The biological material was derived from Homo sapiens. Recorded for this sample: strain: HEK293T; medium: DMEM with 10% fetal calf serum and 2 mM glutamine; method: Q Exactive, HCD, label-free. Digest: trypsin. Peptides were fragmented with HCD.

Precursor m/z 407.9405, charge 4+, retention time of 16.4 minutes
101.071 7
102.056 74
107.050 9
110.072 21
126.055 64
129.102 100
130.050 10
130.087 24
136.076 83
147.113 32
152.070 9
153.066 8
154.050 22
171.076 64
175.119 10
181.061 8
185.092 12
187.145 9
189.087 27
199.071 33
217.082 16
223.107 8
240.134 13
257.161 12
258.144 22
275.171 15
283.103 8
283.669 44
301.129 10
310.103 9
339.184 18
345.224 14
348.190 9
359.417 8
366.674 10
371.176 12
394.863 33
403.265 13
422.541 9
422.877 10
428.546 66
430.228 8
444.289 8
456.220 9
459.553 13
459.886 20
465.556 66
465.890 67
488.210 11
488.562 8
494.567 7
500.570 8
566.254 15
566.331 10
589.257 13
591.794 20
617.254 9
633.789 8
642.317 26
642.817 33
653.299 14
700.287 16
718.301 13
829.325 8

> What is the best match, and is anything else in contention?
ESETSREDEYKQK
Estimated probability: 0.99

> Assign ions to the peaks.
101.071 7 imm. Q
102.056 74 a(1)+
107.050 9 none
110.072 21 none
126.055 64 none
129.102 100 y(1)-H2O+
130.050 10 none
130.087 24 y(1)-NH3+
136.076 83 imm. Y
147.113 32 y(1)+
152.070 9 none
153.066 8 none
154.050 22 none
171.076 64 none
175.119 10 none
181.061 8 none
185.092 12 none
187.145 9 none
189.087 27 a(2)+
199.071 33 b(2)-H2O+
217.082 16 b(2)+
223.107 8 none
240.134 13 none
257.161 12 y(2)-H2O+
258.144 22 y(2)-NH3+
275.171 15 y(2)+
283.103 8 none
283.669 44 y(4)++
301.129 10 none
310.103 9 none
339.184 18 y(5)-H2O++
345.224 14 none
348.190 9 y(5)++
359.417 8 none
366.674 10 none
371.176 12 none
394.863 33 y(9)+++
403.265 13 y(3)+
422.541 9 none
422.877 10 none
428.546 66 y(10)+++
430.228 8 none
444.289 8 none
456.220 9 none
459.553 13 none
459.886 20 none
465.556 66 none
465.890 67 none
488.210 11 internal-SRED
488.562 8 none
494.567 7 none
500.570 8 y(12)+++
566.254 15 none
566.331 10 y(4)+
589.257 13 none
591.794 20 y(9)++
617.254 9 none
633.789 8 none
642.317 26 y(10)++
642.817 33 y(10)++ isotope
653.299 14 none
700.287 16 none
718.301 13 none
829.325 8 none